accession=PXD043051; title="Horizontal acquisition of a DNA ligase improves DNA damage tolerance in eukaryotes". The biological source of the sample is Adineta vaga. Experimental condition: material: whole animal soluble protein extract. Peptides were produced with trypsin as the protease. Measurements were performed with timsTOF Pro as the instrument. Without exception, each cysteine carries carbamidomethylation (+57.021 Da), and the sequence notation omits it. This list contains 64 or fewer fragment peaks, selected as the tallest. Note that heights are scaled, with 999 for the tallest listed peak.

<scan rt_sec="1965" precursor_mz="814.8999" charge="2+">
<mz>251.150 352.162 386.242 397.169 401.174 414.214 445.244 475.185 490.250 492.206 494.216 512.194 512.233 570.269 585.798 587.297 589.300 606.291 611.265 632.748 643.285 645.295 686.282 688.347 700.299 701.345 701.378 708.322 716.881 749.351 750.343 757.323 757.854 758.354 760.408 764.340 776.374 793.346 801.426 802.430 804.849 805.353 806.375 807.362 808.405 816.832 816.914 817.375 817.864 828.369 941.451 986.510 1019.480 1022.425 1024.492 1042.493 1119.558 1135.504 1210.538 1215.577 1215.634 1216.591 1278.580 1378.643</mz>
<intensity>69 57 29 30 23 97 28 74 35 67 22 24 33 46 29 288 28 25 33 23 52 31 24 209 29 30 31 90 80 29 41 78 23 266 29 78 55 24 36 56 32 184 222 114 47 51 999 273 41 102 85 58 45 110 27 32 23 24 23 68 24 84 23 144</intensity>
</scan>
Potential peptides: none found
Precursor neutral mass: 1627.785 Da